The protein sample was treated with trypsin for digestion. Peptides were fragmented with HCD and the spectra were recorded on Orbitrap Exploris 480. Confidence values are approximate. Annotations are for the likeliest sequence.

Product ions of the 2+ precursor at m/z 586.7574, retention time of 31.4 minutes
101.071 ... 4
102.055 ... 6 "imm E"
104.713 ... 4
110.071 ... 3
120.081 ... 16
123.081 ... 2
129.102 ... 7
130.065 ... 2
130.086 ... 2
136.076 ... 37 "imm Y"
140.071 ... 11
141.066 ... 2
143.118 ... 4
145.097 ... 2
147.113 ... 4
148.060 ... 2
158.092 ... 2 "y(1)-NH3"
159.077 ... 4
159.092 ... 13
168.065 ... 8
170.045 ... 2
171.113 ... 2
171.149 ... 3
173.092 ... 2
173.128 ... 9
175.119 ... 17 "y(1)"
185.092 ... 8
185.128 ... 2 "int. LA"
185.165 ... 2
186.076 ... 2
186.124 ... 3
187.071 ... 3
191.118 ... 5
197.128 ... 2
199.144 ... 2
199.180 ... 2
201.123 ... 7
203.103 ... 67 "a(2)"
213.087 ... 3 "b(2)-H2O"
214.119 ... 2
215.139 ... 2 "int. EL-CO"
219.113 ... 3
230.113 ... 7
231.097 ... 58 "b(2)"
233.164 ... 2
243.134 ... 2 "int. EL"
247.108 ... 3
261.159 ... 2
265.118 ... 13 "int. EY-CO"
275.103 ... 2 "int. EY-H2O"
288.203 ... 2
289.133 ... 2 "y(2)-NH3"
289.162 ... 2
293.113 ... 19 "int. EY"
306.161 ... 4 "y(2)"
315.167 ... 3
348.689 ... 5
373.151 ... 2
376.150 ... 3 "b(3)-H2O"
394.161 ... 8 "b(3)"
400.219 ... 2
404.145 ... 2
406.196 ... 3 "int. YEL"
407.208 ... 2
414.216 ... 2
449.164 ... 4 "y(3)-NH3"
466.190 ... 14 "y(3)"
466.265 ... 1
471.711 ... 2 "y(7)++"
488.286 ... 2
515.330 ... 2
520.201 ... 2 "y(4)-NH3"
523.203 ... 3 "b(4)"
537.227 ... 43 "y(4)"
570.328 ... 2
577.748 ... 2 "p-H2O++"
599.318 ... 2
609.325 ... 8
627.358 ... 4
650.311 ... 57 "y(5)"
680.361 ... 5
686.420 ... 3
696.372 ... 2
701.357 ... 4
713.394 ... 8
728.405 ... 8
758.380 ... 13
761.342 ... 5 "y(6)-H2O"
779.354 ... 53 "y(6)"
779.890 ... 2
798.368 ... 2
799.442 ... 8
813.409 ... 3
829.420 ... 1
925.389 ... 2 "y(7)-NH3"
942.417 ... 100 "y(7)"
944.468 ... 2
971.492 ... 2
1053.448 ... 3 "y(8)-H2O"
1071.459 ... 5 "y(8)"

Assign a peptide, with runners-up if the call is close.
TEYELAC(cam)MR
P(correct): 99%

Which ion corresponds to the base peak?
The signal at m/z 942.417 is annotated y(7): the last 7 residues (YELACMR), charge 1+.

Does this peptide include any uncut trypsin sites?
The peptide contains none.

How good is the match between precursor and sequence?
The calculated m/z comes out at 586.7574, for an error of +0.1 ppm.